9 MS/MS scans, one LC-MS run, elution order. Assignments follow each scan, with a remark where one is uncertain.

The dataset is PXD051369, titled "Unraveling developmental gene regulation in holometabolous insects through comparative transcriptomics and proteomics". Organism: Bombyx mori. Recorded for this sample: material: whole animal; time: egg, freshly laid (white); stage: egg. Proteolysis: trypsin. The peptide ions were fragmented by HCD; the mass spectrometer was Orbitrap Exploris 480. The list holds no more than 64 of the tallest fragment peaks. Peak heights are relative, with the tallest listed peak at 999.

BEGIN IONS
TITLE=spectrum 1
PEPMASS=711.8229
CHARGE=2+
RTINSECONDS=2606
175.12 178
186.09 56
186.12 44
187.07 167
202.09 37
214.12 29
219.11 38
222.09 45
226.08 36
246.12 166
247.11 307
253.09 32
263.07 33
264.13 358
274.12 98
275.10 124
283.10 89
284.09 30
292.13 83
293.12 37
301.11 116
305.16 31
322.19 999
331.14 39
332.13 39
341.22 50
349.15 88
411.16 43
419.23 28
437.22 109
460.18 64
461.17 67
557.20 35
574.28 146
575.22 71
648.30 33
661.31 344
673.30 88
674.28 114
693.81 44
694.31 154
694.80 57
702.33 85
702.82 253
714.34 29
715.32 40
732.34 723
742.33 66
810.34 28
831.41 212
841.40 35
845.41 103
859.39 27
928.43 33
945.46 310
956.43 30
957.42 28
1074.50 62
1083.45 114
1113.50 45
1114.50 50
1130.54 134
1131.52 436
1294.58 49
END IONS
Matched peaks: y1 175.12 | internal NV-CO 186.12 | internal GQ(deam) 187.07 | internal NV 214.12 | internal HD 253.09 | a2 264.13 | b2-H2O 274.12 | b2-NH3 275.10 | b2 292.13 | internal GQ(deam)N 301.11 | y2-NH3 305.16 | y2 322.19 | b3-H2O 331.14 | b3-NH3 332.13 | b3 349.15 | internal ASHD 411.16 | y3 437.22 | b4-H2O 460.18 | b4-NH3 461.17 | y4 574.28 | b5-NH3 575.22 | y5 661.31 | b6-H2O 673.30 | b6-NH3 674.28 | prec-H2O++ 702.82 | y6-H2O 714.34 | y6-NH3 715.32 | y6 732.34 | y7 831.41 | y8-NH3 928.43 | y8 945.46 | y9 1074.50 | b10-H2O 1083.45 | y10-H2O 1113.50 | y10-NH3 1114.50 | y10 1131.52 | y11 1294.58
Candidates:
  QYGQ(deam)NVASHDFR, probability 99%
Modified residues: deamidation on Q4
Molecular formula: C61H87N19O21

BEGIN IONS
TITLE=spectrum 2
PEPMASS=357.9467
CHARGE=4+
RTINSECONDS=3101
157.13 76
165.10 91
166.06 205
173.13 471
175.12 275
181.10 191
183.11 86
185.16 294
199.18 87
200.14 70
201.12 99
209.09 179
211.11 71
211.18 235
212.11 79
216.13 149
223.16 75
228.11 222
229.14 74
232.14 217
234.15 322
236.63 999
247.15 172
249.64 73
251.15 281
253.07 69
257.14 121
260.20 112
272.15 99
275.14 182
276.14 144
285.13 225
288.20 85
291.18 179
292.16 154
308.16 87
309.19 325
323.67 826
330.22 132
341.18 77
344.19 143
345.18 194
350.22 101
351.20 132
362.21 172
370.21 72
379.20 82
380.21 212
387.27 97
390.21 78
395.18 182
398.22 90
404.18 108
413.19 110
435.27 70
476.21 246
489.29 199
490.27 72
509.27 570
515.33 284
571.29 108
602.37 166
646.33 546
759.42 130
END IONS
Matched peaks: y2-H2O 216.13 | y2 234.15 | b2-NH3 275.14 | b2 292.16 | y5++ 323.67 | y3-H2O 344.19 | y3-NH3 345.18 | internal VIH 350.22 | y3 362.21 | internal E(-h2o)PAV 379.20 | y6++ 380.21 | internal IHF 398.22 | internal HFQ 413.19 | y4 509.27 | b5 571.29 | y5 646.33 | y6 759.42
Candidates:
  YKE(-h2o)PAVIHFQSK, probability 70%
  none of these, probability 30%

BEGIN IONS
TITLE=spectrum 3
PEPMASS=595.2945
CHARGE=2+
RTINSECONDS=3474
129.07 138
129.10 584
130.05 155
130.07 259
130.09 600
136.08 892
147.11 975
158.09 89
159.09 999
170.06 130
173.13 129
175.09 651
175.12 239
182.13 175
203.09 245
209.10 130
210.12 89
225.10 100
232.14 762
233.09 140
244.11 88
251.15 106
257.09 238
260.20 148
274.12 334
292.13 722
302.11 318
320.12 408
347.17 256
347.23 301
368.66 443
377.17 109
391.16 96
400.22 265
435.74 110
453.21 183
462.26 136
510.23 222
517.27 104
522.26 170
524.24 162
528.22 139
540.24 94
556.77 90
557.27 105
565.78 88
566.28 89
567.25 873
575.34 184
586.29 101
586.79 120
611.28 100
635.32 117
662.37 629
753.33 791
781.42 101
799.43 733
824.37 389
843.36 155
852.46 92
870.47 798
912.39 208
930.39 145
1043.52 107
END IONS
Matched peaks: a1 129.07 | y1-H2O 129.10 | y1-NH3 130.09 | imm. Y 136.08 | y1 147.11 | internal AH 209.10 | internal HS 225.10 | y2 260.20 | a2 292.13 | b2-H2O 302.11 | b2 320.12 | y3 347.23 | b3 391.16 | y7++ 400.22 | y8++ 435.74 | internal HSLD 453.21 | y4 462.26 | y9++ 517.27 | b4 528.22 | y5 575.34 | prec-H2O++ 586.29 | prec-NH3++ 586.79 | y6 662.37 | y7-H2O 781.42 | y7 799.43 | b7 843.36 | y8-H2O 852.46 | y8 870.47 | b8-H2O 912.39 | b8 930.39
Candidates:
  (ac)-NYAHSLDSIK, probability 90%
Modified residues: acetylation on the N-terminus
Molecular formula: C52H80N14O18

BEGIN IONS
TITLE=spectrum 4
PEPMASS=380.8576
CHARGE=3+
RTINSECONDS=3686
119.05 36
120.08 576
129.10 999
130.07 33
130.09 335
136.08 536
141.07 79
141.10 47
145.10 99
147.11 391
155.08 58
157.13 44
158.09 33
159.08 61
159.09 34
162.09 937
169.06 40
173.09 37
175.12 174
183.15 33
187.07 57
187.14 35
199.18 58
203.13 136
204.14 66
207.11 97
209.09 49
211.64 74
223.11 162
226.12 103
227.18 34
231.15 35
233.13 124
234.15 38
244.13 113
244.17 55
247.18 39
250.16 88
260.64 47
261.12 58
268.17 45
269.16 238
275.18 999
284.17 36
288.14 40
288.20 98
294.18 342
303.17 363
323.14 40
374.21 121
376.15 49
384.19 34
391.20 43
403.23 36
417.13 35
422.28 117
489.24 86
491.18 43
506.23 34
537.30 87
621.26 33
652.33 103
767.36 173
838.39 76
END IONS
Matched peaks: imm. F 120.08 | y1-H2O 129.10 | y1-NH3 130.09 | imm. Y 136.08 | y1 147.11 | internal AD-CO 159.08 | internal AD 187.07 | y3-NH3++ 203.13 | y3++ 211.64 | internal DK 244.13 | y4-NH3++ 260.64 | y4++ 269.16 | a2 275.18 | y2 294.18 | b2 303.17 | b3 374.21 | y6++ 384.19 | internal DKF 391.20 | internal ADDD 417.13 | y3 422.28 | b4 489.24 | internal DDKF 506.23 | y4 537.30 | y5 652.33 | y6 767.36 | y7 838.39
Candidates:
  (+26)-IYADDDKFK, probability 90%
Modified residues: an acetaldehyde adduct on the N-terminus

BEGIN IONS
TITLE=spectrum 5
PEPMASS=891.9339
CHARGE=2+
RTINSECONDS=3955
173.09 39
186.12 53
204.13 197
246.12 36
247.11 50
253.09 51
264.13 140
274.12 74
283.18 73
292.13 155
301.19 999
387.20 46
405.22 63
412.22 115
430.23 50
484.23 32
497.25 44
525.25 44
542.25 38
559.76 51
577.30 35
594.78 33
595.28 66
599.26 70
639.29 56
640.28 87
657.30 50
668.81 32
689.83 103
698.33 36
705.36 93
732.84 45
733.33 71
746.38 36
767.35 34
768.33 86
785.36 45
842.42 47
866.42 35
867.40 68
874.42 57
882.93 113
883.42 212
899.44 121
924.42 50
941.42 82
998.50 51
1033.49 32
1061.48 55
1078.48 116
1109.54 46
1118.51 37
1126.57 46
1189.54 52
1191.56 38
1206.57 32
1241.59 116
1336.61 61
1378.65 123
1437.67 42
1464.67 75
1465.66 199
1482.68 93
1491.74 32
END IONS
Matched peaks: y2-H2O 186.12 | y2 204.13 | internal HD 253.09 | a2 264.13 | b2-H2O 274.12 | y3-H2O 283.18 | b2 292.13 | y3 301.19 | b3-H2O 387.20 | b3 405.22 | y4-H2O 412.22 | y4 430.23 | b4-NH3 525.25 | b10-NH3++ 559.76 | y5 577.30 | b11-H2O++ 594.78 | b11-NH3++ 595.28 | b5-H2O 639.29 | b5-NH3 640.28 | b5 657.30 | b12-NH3++ 668.81 | y13++ 689.83 | y7 705.36 | b13-H2O++ 732.84 | b13-NH3++ 733.33 | b6-H2O 767.35 | b6-NH3 768.33 | b6 785.36 | y8 842.42 | b7-H2O 866.42 | b7-NH3 867.40 | prec-H2O++ 882.93 | prec-NH3++ 883.42 | y9 899.44 | b8-NH3 924.42 | y10 998.50 | b9-NH3 1061.48 | y11-NH3 1109.54 | b10-NH3 1118.51 | y11 1126.57 | b11-NH3 1189.54 | b11 1206.57 | y12 1241.59 | b12-NH3 1336.61 | y13 1378.65 | b13-H2O 1464.67 | b13-NH3 1465.66 | b13 1482.68 | y14 1491.74
Candidates:
  QYIHDQVGHGAFEPGK, probability 99%
Modified residues: none
Molecular formula: C80H115N23O24

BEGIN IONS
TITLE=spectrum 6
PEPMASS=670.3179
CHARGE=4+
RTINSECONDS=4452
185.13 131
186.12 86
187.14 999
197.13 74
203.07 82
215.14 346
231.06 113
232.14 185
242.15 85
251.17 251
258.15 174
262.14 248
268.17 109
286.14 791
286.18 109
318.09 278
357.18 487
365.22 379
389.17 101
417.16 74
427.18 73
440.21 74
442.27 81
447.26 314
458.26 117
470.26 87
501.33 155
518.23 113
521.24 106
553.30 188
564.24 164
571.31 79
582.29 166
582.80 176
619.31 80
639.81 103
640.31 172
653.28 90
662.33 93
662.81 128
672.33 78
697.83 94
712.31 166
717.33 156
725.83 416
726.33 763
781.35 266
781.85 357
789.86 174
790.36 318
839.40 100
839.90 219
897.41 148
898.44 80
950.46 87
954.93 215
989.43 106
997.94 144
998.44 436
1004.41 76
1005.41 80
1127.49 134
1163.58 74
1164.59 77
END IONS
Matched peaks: internal LA 185.13 | internal GK 186.12 | internal LT-CO 187.14 | internal LT-H2O 197.13 | internal DD-CO 203.07 | internal LT 215.14 | internal DD 231.06 | internal GLA 242.15 | a3 258.15 | y2 262.14 | internal ALT-H2O 268.17 | b3 286.14 | internal ALT 286.18 | b4 357.18 | a5 442.27 | y4 447.26 | b5 470.26 | b6-H2O 553.30 | b6 571.31 | y11++ 582.29 | y11++ isotope 582.80 | y6 619.31 | y12++ 639.81 | y14-NH3++ 717.33 | y14++ 725.83 | y15-H2O++ 781.35 | y15-NH3++ 781.85 | y15++ 790.36 | y16++ 839.90 | y17++ 897.41 | y9 950.46 | y19-NH3++ 989.43 | y19++ 997.94 | y11 1163.58 | y11 isotope 1164.59
Candidates:
  DGLALTLSNDVQ(deam)GDDGRPAYGDGKDK, probability 50%
  DGLALTLSN(deam)DVQGDDGRPAYGDGKDK, probability 35%
  none of these, probability 15%
The doubt is over which residue is modified.

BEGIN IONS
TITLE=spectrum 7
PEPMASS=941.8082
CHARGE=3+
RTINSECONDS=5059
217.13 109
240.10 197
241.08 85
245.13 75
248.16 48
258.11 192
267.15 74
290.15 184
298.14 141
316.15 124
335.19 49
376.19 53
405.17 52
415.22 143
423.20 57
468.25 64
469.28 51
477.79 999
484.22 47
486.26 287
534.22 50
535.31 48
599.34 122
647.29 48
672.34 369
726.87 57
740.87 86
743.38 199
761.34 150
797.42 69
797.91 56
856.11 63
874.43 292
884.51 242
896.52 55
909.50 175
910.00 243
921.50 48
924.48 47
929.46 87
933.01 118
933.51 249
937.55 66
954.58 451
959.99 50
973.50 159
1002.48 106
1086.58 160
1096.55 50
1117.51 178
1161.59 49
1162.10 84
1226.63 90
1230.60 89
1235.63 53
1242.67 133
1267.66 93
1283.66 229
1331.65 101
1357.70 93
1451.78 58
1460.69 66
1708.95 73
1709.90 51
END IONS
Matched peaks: b2-H2O 240.10 | b2-NH3 241.08 | b2 258.11 | y2 290.15 | y3 405.17 | b4-H2O 484.22 | y4 534.22 | b6 743.38 | y6 761.34 | y21+++ 856.11 | y7 874.43 | y8 973.50 | y9 1086.58 | y18-NH3++ 1096.55 | y19++ 1161.59 | y19++ isotope 1162.10 | y20-NH3++ 1226.63 | y11 1242.67 | y21++ 1283.66 | y12 1357.70
Candidates:
  EQPFLQYHTHK(cam)DGVLVINIEDDR, probability 30%
  EQPFLQYH(cam)THKDGVLVINIEDDR, probability 20%
  EQPFLQYHTH(cam)KDGVLVINIEDDR, probability 20%
  none of these, probability 30%
The doubt is over which residue is modified.

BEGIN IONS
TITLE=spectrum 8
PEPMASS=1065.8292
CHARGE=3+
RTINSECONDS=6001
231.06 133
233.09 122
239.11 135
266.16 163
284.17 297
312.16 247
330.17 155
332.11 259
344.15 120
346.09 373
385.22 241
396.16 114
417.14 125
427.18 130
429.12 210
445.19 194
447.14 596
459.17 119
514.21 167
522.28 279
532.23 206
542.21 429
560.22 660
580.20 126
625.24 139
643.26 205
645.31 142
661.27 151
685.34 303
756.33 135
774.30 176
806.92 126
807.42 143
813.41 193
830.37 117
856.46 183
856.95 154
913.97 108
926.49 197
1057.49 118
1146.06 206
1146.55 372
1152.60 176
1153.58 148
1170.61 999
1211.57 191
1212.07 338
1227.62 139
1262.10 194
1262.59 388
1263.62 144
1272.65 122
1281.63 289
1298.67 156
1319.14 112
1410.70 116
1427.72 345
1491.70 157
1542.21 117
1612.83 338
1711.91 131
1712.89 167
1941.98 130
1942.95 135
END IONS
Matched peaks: internal DD 231.06 | internal TM 233.09 | internal HT 239.11 | y2-H2O 266.16 | y2 284.17 | b3-H2O 312.16 | b3 330.17 | internal TDD 332.11 | internal DDL 344.15 | internal DDD 346.09 | y3 385.22 | internal TMY 396.16 | internal WDD 417.14 | b4-H2O 427.18 | b4 445.19 | internal TDDD 447.14 | internal DDDL 459.17 | y4 522.28 | a5 532.23 | b5-H2O 542.21 | b5 560.22 | y5 685.34 | b7-H2O 756.33 | y12++ 806.92 | y12++ isotope 807.42 | y6 813.41 | y13++ 856.46 | y14++ 913.97 | y7 926.49 | y17++ 1146.06 | y9-H2O 1152.60 | y9-NH3 1153.58 | y9 1170.61 | y18++ 1211.57 | y18++ isotope 1212.07 | y19++ 1262.10 | y19++ isotope 1262.59 | y10-NH3 1281.63 | y10 1298.67 | y11-NH3 1410.70 | y11 1427.72 | y12 1612.83 | y13 1711.91 | y15 1941.98
Candidates:
  ITDDDLTMYWDDVK(cam)EQPFLQYHTHK, probability 75%
  none of these, probability 25%

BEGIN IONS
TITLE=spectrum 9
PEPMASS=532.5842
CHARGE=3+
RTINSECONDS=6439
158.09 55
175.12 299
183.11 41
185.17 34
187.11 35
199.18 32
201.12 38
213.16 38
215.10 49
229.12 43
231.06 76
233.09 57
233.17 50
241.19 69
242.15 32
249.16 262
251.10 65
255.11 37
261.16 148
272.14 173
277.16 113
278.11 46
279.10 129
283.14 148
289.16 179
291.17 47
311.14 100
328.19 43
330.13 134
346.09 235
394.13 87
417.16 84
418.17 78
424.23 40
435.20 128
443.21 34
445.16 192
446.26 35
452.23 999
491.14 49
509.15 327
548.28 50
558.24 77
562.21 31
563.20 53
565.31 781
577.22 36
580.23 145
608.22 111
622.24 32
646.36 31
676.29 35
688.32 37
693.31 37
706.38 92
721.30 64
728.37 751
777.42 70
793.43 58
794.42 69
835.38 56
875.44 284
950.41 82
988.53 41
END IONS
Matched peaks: y1-NH3 158.09 | y1 175.12 | internal VL-CO 185.17 | internal DV-CO 187.11 | internal VL 213.16 | internal DV 215.10 | internal DN(deam) 231.06 | internal LF-CO 233.17 | internal YI-CO 249.16 | a2 251.10 | internal LF 261.16 | y2-NH3 272.14 | internal YI 277.16 | internal YN 278.11 | b2 279.10 | internal FY-CO 283.14 | y2 289.16 | internal FY 311.14 | internal DVL 328.19 | internal N(deam)DV 330.13 | internal DN(deam)D 346.09 | b3 394.13 | internal LFY 424.23 | y3-NH3 435.20 | internal N(deam)DVL 443.21 | internal DN(deam)DV 445.16 | y3 452.23 | b4-H2O 491.14 | b4 509.15 | y4-NH3 548.28 | y4 565.31 | a5 580.23 | b5 608.22 | a6 693.31 | b6 721.30 | y5 728.37 | y6 875.44 | y7 988.53
Candidates:
  YDN(deam)DVLFYIYNR, probability 99%
Modified residues: deamidation on N3
Molecular formula: C75H102N16O23